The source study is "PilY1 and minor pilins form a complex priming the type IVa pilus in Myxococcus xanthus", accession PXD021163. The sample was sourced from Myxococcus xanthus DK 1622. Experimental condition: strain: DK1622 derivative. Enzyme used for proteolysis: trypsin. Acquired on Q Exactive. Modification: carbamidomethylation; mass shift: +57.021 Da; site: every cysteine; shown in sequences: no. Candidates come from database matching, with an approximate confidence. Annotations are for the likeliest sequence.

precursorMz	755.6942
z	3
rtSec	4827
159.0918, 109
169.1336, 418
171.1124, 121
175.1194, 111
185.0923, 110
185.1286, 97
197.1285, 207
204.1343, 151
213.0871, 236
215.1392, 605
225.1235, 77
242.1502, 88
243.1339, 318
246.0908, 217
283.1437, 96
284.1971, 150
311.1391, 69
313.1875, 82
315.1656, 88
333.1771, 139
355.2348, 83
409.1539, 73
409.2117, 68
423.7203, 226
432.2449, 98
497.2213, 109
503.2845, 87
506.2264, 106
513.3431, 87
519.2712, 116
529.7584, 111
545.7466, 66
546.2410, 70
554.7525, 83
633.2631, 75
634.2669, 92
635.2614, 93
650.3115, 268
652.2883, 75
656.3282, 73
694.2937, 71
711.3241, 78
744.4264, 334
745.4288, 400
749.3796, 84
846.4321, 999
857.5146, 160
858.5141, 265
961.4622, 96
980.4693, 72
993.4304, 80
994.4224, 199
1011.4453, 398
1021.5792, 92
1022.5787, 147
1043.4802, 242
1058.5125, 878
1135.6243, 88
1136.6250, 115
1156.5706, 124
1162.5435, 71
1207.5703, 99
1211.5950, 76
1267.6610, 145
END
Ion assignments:
ion	m/z
W immonium	159.0918
int. PV-CO	169.1336
int. AV	171.1124
y1	175.1194
int. PD-CO	185.0923
int. AL	185.1286
int. PV	197.1285
int. PD	213.0871
y7^2+	423.7203
b10-H2O^2+	497.2213
b10^2+	506.2264
y4	519.2712
y9^2+	529.7584
b11-H2O^2+	545.7466
b11-NH3^2+	546.2410
b11^2+	554.7525
y5	650.3115
y12^2+	656.3282
b7-NH3	694.2937
b7	711.3241
y6	749.3796
y7	846.4321
y8	961.4622
b10-H2O	993.4304
b10-NH3	994.4224
b10	1011.4453
y9	1058.5125
b12	1207.5703
Best match: QAVHSGMWGGPVPDPVMALCR
Assignment confidence: very strong
Runners-up: none close
Modified residues: only the fixed ones; Monoisotopic mass: 2264.0653 Da; Cleavages seen: 11 of 20; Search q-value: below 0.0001; Source protein: Peptidase, M20 (Glutamate carboxypeptidase) family (MXAN_6011, Q1CZM7); Position in protein: 215-235; Protein's organism: Myxococcus xanthus; Order taken from the database: Q1-M7, W8-G9, A18-C20
Another precursor seems to contribute: EIMNYIGALAVEGK [z=2] - y2 204.1343, b2 243.1339, y3 333.1771, y4 432.2449, y5 503.2845, y8 744.4264, y9 857.5146